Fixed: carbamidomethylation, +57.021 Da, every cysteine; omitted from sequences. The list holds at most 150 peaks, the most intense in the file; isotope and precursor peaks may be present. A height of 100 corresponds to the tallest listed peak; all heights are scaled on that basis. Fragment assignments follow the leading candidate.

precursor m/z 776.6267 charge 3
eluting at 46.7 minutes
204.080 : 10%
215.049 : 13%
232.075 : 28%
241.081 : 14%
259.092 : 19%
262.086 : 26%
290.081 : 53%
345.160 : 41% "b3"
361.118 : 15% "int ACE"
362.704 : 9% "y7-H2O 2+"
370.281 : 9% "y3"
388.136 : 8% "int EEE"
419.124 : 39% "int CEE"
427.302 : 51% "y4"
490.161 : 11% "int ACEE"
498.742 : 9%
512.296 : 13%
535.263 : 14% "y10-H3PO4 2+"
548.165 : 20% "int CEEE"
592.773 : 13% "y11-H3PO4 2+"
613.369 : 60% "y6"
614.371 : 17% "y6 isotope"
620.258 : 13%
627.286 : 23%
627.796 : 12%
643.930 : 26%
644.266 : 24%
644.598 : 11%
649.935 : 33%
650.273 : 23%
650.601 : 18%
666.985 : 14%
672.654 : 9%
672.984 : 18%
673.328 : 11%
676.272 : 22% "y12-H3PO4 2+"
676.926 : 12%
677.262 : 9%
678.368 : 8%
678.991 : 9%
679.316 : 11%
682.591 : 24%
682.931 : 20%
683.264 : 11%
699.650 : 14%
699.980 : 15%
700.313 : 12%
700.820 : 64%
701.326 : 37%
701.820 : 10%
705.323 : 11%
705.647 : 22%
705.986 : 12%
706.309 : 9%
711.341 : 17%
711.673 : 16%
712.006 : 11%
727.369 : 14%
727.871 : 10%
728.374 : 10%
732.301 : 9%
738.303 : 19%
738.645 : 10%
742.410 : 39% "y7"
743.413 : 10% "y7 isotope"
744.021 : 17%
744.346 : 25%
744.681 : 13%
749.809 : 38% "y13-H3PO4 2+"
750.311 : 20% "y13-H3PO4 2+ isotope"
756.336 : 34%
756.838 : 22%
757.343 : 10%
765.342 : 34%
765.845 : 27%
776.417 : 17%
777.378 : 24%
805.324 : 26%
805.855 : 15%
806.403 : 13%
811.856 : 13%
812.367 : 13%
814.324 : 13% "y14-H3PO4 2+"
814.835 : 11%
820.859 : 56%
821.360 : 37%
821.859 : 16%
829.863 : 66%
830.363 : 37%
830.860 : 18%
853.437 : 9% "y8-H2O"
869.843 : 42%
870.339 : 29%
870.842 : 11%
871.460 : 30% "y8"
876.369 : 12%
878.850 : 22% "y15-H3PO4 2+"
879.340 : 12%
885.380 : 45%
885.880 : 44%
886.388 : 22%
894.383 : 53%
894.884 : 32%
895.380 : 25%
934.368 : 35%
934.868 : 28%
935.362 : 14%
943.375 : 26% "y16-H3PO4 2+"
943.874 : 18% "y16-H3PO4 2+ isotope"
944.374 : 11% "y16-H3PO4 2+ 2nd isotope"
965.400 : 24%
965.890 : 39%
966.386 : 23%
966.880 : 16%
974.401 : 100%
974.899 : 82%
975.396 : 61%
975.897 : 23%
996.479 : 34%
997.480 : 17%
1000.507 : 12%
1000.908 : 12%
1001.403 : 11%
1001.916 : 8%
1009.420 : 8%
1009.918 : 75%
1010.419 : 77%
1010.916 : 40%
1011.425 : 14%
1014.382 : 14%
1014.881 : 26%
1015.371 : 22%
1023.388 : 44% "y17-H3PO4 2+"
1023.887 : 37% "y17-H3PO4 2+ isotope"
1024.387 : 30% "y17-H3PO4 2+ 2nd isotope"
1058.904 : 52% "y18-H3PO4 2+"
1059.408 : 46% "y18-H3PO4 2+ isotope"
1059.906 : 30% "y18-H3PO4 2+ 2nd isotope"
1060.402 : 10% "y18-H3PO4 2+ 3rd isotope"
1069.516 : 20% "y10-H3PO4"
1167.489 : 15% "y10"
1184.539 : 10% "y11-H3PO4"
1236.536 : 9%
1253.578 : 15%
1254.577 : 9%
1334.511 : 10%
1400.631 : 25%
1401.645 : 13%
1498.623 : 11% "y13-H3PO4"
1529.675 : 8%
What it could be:
* IACEEEFS[Phospho]DS[Phospho]EEEGEGGR[Label:13C(6)]K[Label:2H(4)] (99%)
Elemental formula: C80[13C]6H130[2H]4N24O45P2S | Theoretical neutral mass: 2326.8583 Da | Precursor error: -0.0 ppm | Matched intensity: 25% | Bond coverage: 7 of 18 | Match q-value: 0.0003 | Source protein: Histone deacetylase 1 (HDAC1, Q13547) | Position in protein: 414-432

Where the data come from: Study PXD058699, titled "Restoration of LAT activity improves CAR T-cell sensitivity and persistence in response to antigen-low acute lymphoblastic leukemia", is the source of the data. Species: Homo sapiens. Sample conditions: strain: Jurkat (CD22BBz CAR clone) co-incubated with NALM6; material: cells; time: 15 min co-incubation; extract: phosphopeptides (TiO2 and Fe-NTA enrichment); fraction: high pH fraction 5. Enzymatic digestion was performed using trypsin. Instrument: Q Exactive HF-X, HCD.